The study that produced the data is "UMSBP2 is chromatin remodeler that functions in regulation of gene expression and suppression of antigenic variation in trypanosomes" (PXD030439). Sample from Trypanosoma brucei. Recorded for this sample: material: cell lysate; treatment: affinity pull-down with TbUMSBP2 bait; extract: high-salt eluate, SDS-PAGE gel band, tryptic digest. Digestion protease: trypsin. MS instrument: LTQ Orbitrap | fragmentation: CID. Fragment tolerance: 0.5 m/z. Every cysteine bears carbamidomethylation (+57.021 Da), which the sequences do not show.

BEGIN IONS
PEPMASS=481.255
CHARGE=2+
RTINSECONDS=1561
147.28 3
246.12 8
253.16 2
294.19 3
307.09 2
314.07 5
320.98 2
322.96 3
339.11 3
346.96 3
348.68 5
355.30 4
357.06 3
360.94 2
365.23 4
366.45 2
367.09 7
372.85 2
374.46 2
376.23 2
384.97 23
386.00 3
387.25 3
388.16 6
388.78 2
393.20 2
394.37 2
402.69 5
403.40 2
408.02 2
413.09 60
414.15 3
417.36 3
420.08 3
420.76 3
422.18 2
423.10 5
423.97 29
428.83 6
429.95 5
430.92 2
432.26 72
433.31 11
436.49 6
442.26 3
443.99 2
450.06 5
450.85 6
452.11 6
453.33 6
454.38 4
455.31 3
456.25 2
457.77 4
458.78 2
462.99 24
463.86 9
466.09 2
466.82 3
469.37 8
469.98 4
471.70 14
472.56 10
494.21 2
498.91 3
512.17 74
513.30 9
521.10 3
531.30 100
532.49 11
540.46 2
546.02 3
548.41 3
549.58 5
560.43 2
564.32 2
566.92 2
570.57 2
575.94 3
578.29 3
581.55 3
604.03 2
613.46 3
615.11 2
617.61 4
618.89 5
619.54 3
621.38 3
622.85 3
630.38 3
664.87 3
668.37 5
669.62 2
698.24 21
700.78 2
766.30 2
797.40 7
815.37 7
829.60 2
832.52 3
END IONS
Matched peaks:
mz,ion
246.12,y_2
314.07,b_3-H2O
413.09,b_4-H2O
432.26,y_3
433.31,y_3 isotope
512.17,b_5-H2O
513.30,b_5-H2O isotope
531.30,y_4
532.49,y_4 isotope
630.38,y_5
698.24,b_6-H2O
797.40,b_7-H2O
832.52,y_7
Interpretation: ESDVVWVK (secure, 99%)
Modified residues: none; Molecular formula: C44H68N10O14; Bond coverage: 5 of 7; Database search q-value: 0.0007; Taxon: Trypanosoma brucei; Measured neutral mass: 960.495 Da; Stretches of unproven order: S2-D3, V7-K8